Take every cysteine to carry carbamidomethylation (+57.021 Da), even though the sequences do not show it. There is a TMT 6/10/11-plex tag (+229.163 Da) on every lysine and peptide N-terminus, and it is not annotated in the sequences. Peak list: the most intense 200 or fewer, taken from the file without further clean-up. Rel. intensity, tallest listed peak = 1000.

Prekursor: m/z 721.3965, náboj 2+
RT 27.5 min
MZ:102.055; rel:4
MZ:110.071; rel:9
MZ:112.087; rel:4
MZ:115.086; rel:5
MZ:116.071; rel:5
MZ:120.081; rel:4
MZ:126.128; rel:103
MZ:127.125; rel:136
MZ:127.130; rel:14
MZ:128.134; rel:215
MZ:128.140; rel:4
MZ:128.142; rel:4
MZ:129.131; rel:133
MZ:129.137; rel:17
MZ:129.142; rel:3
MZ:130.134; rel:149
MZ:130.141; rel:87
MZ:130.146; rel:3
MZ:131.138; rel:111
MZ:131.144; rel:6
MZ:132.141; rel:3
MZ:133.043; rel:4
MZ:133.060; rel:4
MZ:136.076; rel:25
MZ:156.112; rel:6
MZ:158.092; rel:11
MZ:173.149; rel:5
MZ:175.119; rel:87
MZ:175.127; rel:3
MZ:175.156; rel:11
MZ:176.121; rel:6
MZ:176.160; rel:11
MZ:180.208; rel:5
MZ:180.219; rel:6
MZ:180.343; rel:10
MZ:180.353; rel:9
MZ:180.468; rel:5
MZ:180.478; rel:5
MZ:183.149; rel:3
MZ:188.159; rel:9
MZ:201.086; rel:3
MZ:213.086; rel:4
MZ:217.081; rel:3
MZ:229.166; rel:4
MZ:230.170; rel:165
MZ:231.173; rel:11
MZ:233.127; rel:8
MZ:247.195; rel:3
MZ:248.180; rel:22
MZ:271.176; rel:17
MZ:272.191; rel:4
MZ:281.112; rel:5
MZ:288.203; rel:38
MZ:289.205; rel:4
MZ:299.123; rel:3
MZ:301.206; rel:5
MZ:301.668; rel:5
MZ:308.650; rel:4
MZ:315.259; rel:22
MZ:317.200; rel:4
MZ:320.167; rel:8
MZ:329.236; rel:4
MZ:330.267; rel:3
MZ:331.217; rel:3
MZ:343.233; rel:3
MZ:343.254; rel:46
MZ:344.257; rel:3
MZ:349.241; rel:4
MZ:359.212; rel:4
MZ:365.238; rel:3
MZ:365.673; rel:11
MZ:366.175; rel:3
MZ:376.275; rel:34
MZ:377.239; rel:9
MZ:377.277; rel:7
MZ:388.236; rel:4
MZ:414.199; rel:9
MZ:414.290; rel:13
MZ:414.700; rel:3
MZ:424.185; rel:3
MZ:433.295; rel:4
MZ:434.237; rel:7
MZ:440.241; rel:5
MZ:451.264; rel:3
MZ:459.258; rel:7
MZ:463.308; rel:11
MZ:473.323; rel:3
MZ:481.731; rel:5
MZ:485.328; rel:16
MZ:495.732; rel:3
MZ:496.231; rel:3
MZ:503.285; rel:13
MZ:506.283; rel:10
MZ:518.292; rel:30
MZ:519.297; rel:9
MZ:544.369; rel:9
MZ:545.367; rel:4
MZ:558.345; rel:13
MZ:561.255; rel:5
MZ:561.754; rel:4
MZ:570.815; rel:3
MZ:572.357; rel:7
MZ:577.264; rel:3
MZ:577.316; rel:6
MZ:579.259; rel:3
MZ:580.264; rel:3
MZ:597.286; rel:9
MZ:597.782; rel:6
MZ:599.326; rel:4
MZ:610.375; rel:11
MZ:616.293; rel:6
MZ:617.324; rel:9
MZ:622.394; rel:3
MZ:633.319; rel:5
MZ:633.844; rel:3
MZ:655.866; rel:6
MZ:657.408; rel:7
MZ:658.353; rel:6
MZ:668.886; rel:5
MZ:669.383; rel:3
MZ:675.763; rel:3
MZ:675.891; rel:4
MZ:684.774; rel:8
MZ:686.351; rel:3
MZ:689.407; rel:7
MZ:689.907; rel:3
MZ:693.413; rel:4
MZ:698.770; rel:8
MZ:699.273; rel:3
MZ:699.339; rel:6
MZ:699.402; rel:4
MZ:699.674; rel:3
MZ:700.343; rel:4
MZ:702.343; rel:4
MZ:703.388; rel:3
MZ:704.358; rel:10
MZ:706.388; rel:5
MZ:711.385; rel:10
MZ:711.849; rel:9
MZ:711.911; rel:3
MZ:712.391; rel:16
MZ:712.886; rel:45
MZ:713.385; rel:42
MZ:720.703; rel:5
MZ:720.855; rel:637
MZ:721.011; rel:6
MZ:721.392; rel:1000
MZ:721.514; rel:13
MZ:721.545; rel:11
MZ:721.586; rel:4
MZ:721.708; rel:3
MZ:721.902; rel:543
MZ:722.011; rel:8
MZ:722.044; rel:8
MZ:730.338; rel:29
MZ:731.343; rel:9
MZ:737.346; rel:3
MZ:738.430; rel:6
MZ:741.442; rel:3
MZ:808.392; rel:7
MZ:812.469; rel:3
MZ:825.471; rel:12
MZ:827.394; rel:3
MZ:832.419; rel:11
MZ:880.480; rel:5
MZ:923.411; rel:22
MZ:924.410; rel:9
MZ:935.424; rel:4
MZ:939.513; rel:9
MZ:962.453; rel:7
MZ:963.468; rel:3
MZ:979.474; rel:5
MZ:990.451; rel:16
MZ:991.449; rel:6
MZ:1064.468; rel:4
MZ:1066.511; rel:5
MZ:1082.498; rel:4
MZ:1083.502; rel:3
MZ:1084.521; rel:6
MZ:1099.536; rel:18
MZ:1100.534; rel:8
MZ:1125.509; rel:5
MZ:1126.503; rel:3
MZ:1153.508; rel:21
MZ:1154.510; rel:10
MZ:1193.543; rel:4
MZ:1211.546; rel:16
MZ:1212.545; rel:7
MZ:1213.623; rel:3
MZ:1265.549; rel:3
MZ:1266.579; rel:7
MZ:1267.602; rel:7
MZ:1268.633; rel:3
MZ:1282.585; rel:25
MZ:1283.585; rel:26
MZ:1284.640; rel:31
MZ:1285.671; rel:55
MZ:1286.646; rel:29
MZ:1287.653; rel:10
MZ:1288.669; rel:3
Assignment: LCNSQFSK (confidence 99%)
Modifications: only the fixed ones | Chemical formula: C57[13C]8H106N14[15N]2O18S | Bond coverage: 7 of 7 | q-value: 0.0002 | Source protein: Ribose-phosphate pyrophosphokinase (prs, A0A6P1ZM53) | Position in protein: 259-266 | Residues whose order the peaks leave open: none
Assigned peaks: 120.081 F immonium; 126.128 tag reporter; 127.125 tag reporter; 127.130 tag reporter; 128.134 tag reporter; 128.140 tag reporter; 128.142 tag reporter; 129.131 tag reporter; 129.137 tag reporter; 129.142 tag reporter; 130.134 tag reporter; 130.141 tag reporter; 130.146 tag reporter; 131.138 tag reporter; 131.144 tag reporter; 132.141 tag reporter isotope; 133.043 C(cam) immonium; 230.170 tag ion; 231.173 tag ion isotope; 315.259 a1; 343.254 b1; 344.257 b1 isotope; 376.275 y1; 377.277 y1 isotope; 463.308 y2; 503.285 b2; 599.326 b3-H2O; 610.375 y3; 617.324 b3; 686.351 b4-H2O; 704.358 b4; 712.391 precursor-H2O++; 712.886 precursor-NH3++; 713.385 precursor-NH3++ isotope; 721.392 precursor++; 738.430 y4; 825.471 y5; 832.419 b5; 939.513 y6; 962.453 b6-NH3; 979.474 b6; 1066.511 b7; 1082.498 y7-NH3; 1083.502 y7-NH3 isotope; 1099.536 y7; 1100.534 y7 isotope
Probably co-isolated: FEACADTELR (2+), giving 175.119 y1; 288.203 y2; 506.283 b2; 518.292 y4; 577.316 b3; 633.319 y5; 737.346 b4; 923.411 b6; 935.424 y8; 1064.468 y9; 1153.508 b8; 1266.579 b9

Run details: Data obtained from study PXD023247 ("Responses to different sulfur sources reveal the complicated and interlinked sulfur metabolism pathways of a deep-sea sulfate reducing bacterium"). Species sampled: Oceanidesulfovibrio marinus. Cells lysed by sonication in 8 M urea; reduced, alkylated, trypsin digested; TMT labelled, pooled; high-pH reverse-phase fractionation; nanoLC-MS/MS on Q Exactive Plus, NSI positive mode, data-dependent acquisition. Conditions of this sample: run type: fraction series; strain: CS1; material: cells. Cleavage enzyme: trypsin. The peptide ions were fragmented by HCD; the mass spectrometer was Q Exactive Plus.